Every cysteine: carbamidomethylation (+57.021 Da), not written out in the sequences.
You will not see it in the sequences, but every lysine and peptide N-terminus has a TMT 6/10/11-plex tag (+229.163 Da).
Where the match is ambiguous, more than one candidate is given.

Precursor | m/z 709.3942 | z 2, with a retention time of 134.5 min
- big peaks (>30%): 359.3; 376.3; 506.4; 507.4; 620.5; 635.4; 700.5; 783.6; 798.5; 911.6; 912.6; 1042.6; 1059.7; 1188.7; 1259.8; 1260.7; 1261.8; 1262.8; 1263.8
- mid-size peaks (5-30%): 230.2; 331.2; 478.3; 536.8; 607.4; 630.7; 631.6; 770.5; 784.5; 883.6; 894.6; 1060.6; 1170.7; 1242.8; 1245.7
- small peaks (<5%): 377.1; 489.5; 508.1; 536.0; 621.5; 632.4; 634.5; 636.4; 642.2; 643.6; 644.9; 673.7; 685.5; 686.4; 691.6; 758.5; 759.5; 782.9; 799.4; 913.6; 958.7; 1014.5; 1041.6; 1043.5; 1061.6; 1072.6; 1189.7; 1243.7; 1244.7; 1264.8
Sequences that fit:
- EFEYLMK [0.99]
Elemental formula: C61[13C]8H106N10[15N]2O17S
Monoisotopic mass: 1416.7729 Da
Share of listed intensity explained: 67%
Source protein: Forkhead box protein K2 (FOXK2, Q01167)
Observed mass: 1416.774 Da
Residues the ladder does not order: none
Assignments:
  635.4 b3+
  1059.7 y6+
  783.6 y4+
  911.6 b5+
  507.4 y2+
  798.5 b4+
  620.5 y3+
  912.6 y5+
  359.3 b1+
  376.3 y1+
  1042.6 b6+
  700.5 p-H2O++
  506.4 b2+
  331.2 a1+
  1060.6 y6+ iso1
  607.4 a3+
  478.3 a2+
  770.5 a4+
  883.6 a5+
  894.6 y5-H2O+
  784.5 y4+ iso1
  1014.5 a6+
  636.4 b3+ iso1
  799.4 b4+ iso1
  621.5 y3+ iso1
  1043.5 b6+ iso1
  913.6 y5+ iso1
  377.1 y1+ iso1

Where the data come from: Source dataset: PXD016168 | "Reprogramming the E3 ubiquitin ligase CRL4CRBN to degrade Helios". The sample analysed here came from Homo sapiens. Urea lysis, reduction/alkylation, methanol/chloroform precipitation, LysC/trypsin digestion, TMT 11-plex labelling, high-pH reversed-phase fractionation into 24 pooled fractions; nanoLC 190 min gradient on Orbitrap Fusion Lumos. The sample: run type: fraction series; strain: Jurkat; material: cells; health: T-cell acute lymphoblastic leukemia cell line; time: 4 hours; tmt channels: vehicle (DMSO) x3, ALV1 1 µM, ALV2 1 µM; fraction: 12. The peptides come from proteins digested with trypsin. Acquired on Orbitrap Fusion Lumos with CID. The fragment scans are low resolution (about ±0.5 m/z).